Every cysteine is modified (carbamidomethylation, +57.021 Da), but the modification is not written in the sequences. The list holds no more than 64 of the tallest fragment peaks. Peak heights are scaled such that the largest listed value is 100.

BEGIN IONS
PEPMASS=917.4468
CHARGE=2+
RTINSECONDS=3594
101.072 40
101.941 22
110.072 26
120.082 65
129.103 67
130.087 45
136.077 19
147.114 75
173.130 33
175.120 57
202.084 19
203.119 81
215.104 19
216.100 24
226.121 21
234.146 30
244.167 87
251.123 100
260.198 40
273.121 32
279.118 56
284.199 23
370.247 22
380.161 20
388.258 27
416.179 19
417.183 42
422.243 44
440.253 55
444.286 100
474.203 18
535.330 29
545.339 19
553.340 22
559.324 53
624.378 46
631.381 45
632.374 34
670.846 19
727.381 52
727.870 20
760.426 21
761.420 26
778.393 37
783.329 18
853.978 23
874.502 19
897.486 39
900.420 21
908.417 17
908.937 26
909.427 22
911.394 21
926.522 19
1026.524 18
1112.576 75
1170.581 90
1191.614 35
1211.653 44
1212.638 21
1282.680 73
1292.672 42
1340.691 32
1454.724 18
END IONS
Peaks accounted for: 147.114 [y1], 260.198 [y2], 388.258 [y3], 631.381 [y6], 760.426 [y7], 897.486 [y8], 1026.524 [y9], 1170.581 [y11], 1340.691 [y13], 670.846 [y13²⁺], 1454.724 [y14], 727.870 [y14²⁺], 778.393 [y15²⁺], 279.118 [b2], 380.161 [b3], 129.103 [y1-H2O], 130.087 [y1-NH3], 370.247 [y3-H2O], 251.123 [a2], 908.937 [parent-NH3²⁺], 273.121 [internal-TNG], 101.072 [imm(Q)], 110.072 [imm(H)], 120.082 [imm(F)]
Proposed peptides:
1. FMTNGLGSEHESGVQIK (very strong)
Modifications: none
Calculated mass: 1832.8727 Da
Mass error: +3.5 ppm
Share of listed intensity explained: 40%
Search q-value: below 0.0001
From protein: MHD domain-containing protein (CAALFM_C400420CA, A0A1D8PL12)
Position in protein: 759-775
Species: Candida albicans
Stretches of unproven order: F1-M2, G5-L6, G7-S8, S12-V14

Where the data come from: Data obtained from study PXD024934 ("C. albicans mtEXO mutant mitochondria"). The sample is from Candida albicans. Sample details: material: isolated mitochondria; extract: FASP trypsin digest. The proteins were cleaved with trypsin. Spectra from LTQ Orbitrap Elite, fragmentation method HCD.